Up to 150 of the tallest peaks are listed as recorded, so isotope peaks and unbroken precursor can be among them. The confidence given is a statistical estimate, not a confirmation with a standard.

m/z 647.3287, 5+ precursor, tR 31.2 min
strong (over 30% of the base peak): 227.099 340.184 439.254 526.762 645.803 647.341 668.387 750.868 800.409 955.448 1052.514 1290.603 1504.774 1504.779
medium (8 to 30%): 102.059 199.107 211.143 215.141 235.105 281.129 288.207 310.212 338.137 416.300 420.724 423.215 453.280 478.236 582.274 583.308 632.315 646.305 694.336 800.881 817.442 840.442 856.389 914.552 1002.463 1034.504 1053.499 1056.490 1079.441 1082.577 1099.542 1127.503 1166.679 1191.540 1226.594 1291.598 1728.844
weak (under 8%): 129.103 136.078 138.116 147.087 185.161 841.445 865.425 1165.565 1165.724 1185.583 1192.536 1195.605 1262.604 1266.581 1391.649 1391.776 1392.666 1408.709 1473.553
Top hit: YASIC[Propionamide]QM[Oxidation]HGIVPIVEPEILPDGDHDLKR
How sure: fairly high
Mass error: +0.5 ppm; Share of listed intensity explained: 55%; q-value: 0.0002; Observed mass: 3231.607 Da; Residues the ladder does not order: Y1-A2, S3-I10, P16-I18, G22-D23, H24-D25, L26-R28
Peak annotations: imm(Y) = 136.08; PI internal = 211.14; b2 = 235.11; IVP internal = 310.21; y3 = 416.30; y7 2+ = 420.72; PIVE internal = 439.25; y8 2+ = 478.24; y9 2+ = 526.76; y10 2+ = 583.31; y5 = 668.39; b12 2+ = 694.34; b13 2+ = 750.87; b14 2+ = 800.41; y7 = 840.44; y7 M+1 = 841.45; y8 = 955.45; b18 2+ = 1034.50; y9 = 1052.51; b10 = 1191.54; b10 M+1 = 1192.54; a11 = 1262.60; b11 = 1290.60; b11 M+1 = 1291.60; y13 = 1504.77; b15 = 1728.84

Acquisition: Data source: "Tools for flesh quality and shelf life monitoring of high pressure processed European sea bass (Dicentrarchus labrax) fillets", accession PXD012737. The sample is from Dicentrarchus labrax. Enzyme: trypsin. Acquired on TripleTOF 5600.